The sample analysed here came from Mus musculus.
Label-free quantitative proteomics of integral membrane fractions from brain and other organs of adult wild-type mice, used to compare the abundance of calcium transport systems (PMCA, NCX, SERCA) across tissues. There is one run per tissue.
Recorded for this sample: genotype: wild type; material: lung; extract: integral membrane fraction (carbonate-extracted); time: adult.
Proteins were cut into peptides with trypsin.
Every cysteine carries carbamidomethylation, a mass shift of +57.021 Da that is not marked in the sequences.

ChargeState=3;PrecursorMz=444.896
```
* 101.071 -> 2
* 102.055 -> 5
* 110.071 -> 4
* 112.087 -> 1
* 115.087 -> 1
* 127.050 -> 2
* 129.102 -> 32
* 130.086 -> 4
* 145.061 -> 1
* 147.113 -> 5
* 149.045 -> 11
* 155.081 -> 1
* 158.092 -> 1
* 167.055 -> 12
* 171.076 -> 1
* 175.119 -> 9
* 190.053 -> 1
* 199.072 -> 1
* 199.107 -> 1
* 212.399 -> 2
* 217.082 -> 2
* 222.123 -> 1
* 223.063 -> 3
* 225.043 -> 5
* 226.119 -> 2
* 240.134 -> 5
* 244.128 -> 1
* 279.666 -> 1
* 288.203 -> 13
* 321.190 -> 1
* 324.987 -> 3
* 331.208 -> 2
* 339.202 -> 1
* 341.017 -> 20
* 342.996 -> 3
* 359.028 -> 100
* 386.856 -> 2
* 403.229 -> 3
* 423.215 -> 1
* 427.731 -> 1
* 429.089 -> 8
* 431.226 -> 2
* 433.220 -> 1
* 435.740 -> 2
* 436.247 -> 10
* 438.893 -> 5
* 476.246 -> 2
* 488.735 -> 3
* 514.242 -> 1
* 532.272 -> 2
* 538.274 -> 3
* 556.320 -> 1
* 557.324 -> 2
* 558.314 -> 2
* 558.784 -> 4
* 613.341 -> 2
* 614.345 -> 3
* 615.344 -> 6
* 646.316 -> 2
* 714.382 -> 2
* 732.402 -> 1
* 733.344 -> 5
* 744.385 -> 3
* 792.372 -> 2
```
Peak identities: 175.119 -> y(1) +R; 288.203 -> y(2) +L; 403.229 -> y(3) +D; 532.272 -> y(4) +E; 646.316 -> y(5) +N; 733.344 -> y(6) +S; 431.226 -> y(7)²⁺ +K; 488.735 -> y(8)²⁺ +D; 538.274 -> y(9)²⁺ +V; 158.092 -> y(1)-NH3; 240.134 -> b(2)-H2O; 339.202 -> b(3)-H2O; 514.242 -> b(9)-H2O²⁺; 102.055 -> a(1); 438.893 -> p-H2O³⁺; 112.087 -> immonium R-NH3
Suggested sequence: EKVDKSNEDLR, 99%
Molecular formula: C54H93N17O22 | Bonds covered: 9 of 10 | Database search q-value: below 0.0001 | From protein: Laminin subunit beta-1 (Lamb1, P02469) | Organism: Mus musculus | Observed mass: 1331.666 Da